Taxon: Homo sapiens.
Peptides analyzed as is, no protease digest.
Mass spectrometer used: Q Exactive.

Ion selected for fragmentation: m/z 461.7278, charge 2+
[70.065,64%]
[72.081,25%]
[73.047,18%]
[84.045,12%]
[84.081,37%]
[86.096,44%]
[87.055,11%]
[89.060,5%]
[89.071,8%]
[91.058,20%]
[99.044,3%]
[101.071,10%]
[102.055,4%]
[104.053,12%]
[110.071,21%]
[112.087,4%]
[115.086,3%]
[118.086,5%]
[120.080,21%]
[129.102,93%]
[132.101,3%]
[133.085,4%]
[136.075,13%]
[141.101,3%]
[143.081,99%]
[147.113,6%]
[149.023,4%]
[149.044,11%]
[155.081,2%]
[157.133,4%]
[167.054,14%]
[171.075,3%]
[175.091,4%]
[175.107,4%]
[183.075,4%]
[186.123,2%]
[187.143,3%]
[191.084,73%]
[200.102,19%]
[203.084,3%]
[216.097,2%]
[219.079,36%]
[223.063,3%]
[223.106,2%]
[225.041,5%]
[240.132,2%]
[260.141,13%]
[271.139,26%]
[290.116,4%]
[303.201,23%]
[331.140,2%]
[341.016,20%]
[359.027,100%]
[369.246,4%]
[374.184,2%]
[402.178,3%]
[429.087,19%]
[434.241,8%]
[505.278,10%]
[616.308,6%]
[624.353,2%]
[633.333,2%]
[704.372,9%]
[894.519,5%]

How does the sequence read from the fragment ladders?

The 2+ precursor at m/z 461.7278 corresponds to a neutral mass of 921.441 Da.

From a start of water plus a proton (19.018), the y ions read from the C-terminal end:
y1 118.086: +99.068 = V
y2 175.107: +57.021 = G
y3 303.201: +128.094 = K
y4 434.241: +131.040 = M
y5 505.278: +71.037 = A
y6 633.333: +128.055 = Q
y7 704.372: +71.039 = A
From the final y ion to the whole peptide (MH+): 218.08 = a gap that may be A + M(+15.99), or M + S (this step gives no order)

b ions in order from the N-terminus, measured from a proton (1.007):
b2 219.079: +218.072 = a gap that may be A + M(+15.99), or M + S (this step gives no order)
b3 290.116: +71.037 = A

Together the steps give <218.072>AQAMKGV, with each open stretch written as its mass.

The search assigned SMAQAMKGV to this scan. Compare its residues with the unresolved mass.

The gap of 218.072 is SM, calculated 218.073.
Calculated mass 921.441 Da; observed 921.441 Da.

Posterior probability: 99%
Marked peaks: 118.086: y1+, 175.107: y2+, 303.201: y3+, 434.241: y4+, 505.278: y5+, 633.333: y6+, 704.372: y7+, 219.079: b2+, 290.116: b3+, 616.308: y6-NH3+, 191.084: a2+, 271.139: int(AQA), 331.140: int(MAQ), 402.178: int(MAQA), 72.081: imm V, 84.045: imm Q-NH3, 84.081: imm K-NH3, 101.071: imm Q, 104.053: imm M